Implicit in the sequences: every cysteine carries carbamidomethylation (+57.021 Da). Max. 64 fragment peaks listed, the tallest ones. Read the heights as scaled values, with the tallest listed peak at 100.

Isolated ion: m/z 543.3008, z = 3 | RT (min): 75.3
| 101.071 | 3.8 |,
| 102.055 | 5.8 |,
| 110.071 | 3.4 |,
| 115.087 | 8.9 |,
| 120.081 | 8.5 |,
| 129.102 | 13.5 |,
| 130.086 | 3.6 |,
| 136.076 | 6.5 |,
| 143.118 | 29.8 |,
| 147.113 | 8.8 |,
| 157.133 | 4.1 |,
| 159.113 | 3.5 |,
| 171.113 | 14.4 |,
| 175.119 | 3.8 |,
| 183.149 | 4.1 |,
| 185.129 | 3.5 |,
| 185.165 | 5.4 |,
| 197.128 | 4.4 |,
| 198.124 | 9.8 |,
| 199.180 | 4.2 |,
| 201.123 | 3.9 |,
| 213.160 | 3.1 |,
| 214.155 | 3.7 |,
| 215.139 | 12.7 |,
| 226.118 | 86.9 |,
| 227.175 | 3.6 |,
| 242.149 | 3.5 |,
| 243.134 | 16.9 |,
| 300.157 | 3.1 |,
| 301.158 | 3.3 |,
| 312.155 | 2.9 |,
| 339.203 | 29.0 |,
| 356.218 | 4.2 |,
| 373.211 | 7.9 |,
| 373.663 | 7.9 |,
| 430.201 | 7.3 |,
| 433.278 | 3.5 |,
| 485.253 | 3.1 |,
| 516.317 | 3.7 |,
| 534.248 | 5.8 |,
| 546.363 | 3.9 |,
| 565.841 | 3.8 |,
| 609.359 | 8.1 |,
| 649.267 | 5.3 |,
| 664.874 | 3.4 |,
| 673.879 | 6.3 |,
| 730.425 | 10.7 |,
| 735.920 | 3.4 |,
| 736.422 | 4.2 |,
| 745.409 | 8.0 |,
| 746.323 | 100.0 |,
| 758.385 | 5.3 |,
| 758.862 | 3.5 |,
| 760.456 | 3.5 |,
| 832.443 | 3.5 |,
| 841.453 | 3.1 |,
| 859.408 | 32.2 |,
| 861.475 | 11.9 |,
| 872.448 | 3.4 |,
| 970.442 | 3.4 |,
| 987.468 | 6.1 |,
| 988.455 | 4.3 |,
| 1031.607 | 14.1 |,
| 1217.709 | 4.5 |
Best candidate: IELLEPTSPESTIAK
Estimated probability: 0.90
PTMs: none
Chemical formula: C72H122N16O26
Calculated mass: 1626.8716 Da
Backbone bonds with an ion: 5 of 14
Protein's organism: Bacteroides intestinalis
Precursor neutral mass: 1626.881 Da
Stretches of unproven order: I1-E2, L4-T7, P9-A14
Ions assigned: 102.055 Imm-E; 129.102 y1-H2O; 130.086 y1-NH3; 147.113 y1; 201.123 y2-NH3; 215.139 a2; 243.134 b2; 356.218 b3; 373.211 y7^2+; 745.409 y7; 832.443 y8
Apparently also in the isolation window: AVLESVGITDVLAKSK (3+), giving 171.113 b2; 433.278 y4; 546.363 y5; 760.456 y7; 1031.607 y10; 1217.709 y12

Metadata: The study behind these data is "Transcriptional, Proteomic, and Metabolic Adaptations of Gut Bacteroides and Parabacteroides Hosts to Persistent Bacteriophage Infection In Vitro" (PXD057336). The sample was digested using trypsin. Setup: Orbitrap Exploris 480, HCD.